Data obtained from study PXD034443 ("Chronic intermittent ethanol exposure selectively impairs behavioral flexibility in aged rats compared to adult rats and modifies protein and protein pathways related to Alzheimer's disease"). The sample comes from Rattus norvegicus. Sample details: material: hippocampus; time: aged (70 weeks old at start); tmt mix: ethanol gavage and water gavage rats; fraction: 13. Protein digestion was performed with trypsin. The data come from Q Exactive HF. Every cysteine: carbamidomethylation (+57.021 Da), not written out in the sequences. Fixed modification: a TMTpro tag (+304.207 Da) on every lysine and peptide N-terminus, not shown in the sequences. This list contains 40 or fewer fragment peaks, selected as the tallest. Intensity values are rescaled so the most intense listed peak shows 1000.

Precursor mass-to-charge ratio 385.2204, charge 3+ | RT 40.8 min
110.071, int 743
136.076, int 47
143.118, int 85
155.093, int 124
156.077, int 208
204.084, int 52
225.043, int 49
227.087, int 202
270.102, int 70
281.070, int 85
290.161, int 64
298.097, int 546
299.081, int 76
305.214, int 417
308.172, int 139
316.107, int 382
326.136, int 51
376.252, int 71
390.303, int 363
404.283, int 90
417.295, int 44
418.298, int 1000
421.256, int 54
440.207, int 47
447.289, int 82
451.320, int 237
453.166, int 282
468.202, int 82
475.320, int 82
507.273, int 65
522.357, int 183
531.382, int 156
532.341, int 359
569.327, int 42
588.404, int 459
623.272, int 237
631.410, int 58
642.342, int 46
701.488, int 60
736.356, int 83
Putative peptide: LLGIHCH, very strong
Mass error: -0.4 ppm
Explained intensity: 72%
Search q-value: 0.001
Protein: Rap1 GTPase-GDP dissociation stimulator 1 (Rap1gds1, A0A0G2K1D2)
Location: 188-194
Observed mass: 1152.639 Da
Cleavage: one end was not made by the enzyme
Residues whose order the peaks leave open: none
Annotated peaks: imm H at 110.071 | y1 at 156.077 | y3²⁺ at 227.087 | y2-H2O at 298.097 | cleaved tag at 305.214 | int(GIH) at 308.172 | y2 at 316.107 | a1 at 390.303 | b1 at 418.298 | int(LGIH) at 421.256 | y3 at 453.166 | int(GIHC) at 468.202 | b2 at 531.382 | b3 at 588.404 | y5 at 623.272 | b4 at 701.488 | y6 at 736.356